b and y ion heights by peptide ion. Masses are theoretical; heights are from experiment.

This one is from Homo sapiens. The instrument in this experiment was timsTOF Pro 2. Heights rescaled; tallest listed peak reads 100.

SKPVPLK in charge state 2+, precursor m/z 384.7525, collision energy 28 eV
216.134	20	b2
260.197	53	y2
357.250	100	y3
412.255	12	b4
456.318	16	y4
509.308	22	b5
553.371	26	y5
681.466	5	y6

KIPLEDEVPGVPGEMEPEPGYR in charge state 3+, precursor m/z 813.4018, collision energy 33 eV
359.680	16	y6(2+)
395.204	2	y3
452.323	6	b4
462.755	14	b8(2+)
489.721	12	y8(2+)
492.257	11	y4
539.793	10	b10(2+)
581.366	18	b5
589.327	13	b11(2+)
631.280	100	y11(2+)
637.853	15	b12(2+)
666.364	14	b13(2+)
680.814	14	y12(2+)
718.352	25	y6
730.885	2	b14(2+)
757.851	14	y14(2+)
796.405	5	b15(2+)
807.385	15	y15(2+)
825.435	5	b7
847.394	11	y7
860.927	8	b16(2+)
924.504	21	b8
978.435	16	y8
1078.578	5	b10
1099.010	9	y20(2+)
1107.478	2	y9
1177.646	12	b11
1261.552	5	y11

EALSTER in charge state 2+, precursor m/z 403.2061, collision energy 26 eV
405.209	100	y3
492.241	83	y4
605.325	89	y5
631.293	60	b6
676.362	75	y6

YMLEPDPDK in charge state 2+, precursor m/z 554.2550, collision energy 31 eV
262.140	51	y2
295.111	49	b2
359.193	64	y3
408.195	20	b3
474.219	48	y4
537.238	56	b4
571.272	100	y5
700.315	10	y6
813.399	51	y7
944.439	24	y8

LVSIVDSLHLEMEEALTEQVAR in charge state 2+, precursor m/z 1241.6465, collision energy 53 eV
300.192	93	b3
345.224	77	y3
413.276	87	b4
512.344	100	b5
602.326	52	y5
627.371	44	b6
703.373	79	y6
714.403	82	b7
816.457	71	y7
827.487	87	b8
887.495	56	y8
964.546	48	b9
1016.537	39	y9

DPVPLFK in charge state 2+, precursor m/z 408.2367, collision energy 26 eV
294.181	100	y2
312.155	27	b3
407.265	38	y3
409.208	30	b4
504.318	60	y4
522.292	8	b5

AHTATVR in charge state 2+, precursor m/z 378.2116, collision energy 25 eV
209.103	66	b2
375.235	100	y3
446.272	45	y4
482.236	55	b5
547.320	52	y5

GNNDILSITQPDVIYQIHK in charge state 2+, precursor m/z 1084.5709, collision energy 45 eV
397.256	42	y3
401.142	87	b4
514.226	73	b5
525.314	39	y4
627.310	100	b6
688.378	31	y5
714.342	63	b7
801.462	45	y6
827.426	42	b8
1112.610	37	y9

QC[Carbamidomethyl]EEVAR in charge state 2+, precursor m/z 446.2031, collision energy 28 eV
246.156	20	y2
289.096	8	b2
345.224	44	y3
474.267	75	y4
603.310	100	y5
717.287	11	b6
763.340	37	y6

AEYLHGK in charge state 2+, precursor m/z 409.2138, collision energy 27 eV
204.134	6	y2
341.193	61	y3
364.150	28	b3
454.277	67	y4
614.293	27	b5
617.341	100	y5
746.383	34	y6